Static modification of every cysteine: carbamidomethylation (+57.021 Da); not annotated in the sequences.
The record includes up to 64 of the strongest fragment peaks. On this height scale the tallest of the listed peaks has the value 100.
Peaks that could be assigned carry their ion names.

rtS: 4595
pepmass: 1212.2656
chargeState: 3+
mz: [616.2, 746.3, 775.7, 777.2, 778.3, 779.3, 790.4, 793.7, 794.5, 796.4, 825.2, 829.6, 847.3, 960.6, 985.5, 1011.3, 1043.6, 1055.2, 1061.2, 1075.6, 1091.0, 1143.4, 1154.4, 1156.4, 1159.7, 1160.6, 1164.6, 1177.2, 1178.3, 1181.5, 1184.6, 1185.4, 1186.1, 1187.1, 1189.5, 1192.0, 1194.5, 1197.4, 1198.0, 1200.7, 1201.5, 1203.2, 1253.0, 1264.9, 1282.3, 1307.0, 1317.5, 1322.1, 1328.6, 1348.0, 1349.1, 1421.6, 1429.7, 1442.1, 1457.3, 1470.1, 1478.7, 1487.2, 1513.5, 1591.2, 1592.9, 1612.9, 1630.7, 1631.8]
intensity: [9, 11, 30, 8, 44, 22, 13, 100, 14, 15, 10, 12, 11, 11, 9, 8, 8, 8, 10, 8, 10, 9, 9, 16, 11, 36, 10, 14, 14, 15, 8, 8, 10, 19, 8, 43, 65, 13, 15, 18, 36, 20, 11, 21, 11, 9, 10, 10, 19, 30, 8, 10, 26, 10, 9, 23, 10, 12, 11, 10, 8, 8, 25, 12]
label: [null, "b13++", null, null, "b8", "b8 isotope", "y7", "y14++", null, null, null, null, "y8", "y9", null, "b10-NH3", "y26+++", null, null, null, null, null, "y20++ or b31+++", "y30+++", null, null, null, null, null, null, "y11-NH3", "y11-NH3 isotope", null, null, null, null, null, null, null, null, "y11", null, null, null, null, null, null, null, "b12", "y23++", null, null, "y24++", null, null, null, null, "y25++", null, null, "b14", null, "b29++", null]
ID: [Gln->pyro-Glu]-QGPGPSRDYSHYYTTIQDLRDKILGATIENSR
Confidence: 90%
Elemental formula: C158H244N46O53; Monoisotopic mass: 3633.7812 Da; Error: -1.7 ppm; Explained intensity: 40%; Source protein: Keratin, type I cytoskeletal 19 (KRT19, P08727); Protein positions: 119-150; Protein's organism: Homo sapiens; Measured neutral mass: 3633.775 Da

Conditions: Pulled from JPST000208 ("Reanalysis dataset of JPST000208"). Sample source (organism): Homo sapiens. Sample details: material: cultured cells; health: colorectal cancer; mixed cell lines: SW480 (non-metastatic) and SW620 (metastatic). Digestion protease: trypsin. The instrument used was LTQ Orbitrap Velos. Expect fragment mass errors of up to 0.5 m/z.